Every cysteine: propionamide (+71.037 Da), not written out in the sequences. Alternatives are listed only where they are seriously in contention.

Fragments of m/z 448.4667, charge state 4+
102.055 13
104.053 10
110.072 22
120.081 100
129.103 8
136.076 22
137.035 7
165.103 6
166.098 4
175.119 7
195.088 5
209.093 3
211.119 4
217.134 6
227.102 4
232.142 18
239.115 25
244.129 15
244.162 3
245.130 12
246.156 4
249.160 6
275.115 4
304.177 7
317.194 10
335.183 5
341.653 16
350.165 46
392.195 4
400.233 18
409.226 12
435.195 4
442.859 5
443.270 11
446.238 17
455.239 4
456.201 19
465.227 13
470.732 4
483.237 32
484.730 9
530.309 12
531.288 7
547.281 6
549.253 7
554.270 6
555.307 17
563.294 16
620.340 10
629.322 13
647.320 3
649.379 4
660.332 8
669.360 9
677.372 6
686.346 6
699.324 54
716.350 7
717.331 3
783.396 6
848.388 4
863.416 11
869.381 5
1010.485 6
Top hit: MKEHDVEVEFTEAAR, probability 0.99
Formula: C76H119N21O27S; Theoretical neutral mass: 1789.8305 Da; Precursor mass error: +4.0 ppm; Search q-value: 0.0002; Neutral mass: 1789.838 Da; Stretches of unproven order: M1-E7
Fragment ions:
* 120.081 = imm. F
* 110.072 = imm. H
* 446.238 = y4
* 102.055 = imm. E
* 317.194 = y3
* 104.053 = imm. M
* 484.730 = b8++
* 549.253 = b9++
* 175.119 = y1
* 547.281 = y5
* 869.381 = b7
* 246.156 = y2
* 435.195 = b7++
Apparently also in the isolation window: RFPPGMEEQVR (3+, m/z 449.23): b2 304.177, y4 531.288, b5 555.307, y5 660.332, b6 686.346, y7 848.388

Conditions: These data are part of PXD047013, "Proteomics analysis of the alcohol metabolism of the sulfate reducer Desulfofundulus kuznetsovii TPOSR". Sample from Desulfofundulus sp. TPOSR. Experimental condition: strain: TPOSR (DSM 110707); genome: GCF_011393055.1; material: cells; treatment: lactate (20 mM) as electron donor; time: mid-exponential phase. Peptides were produced with trypsin as the protease. The instrument in this experiment was Orbitrap Exploris 480; ions were fragmented by HCD.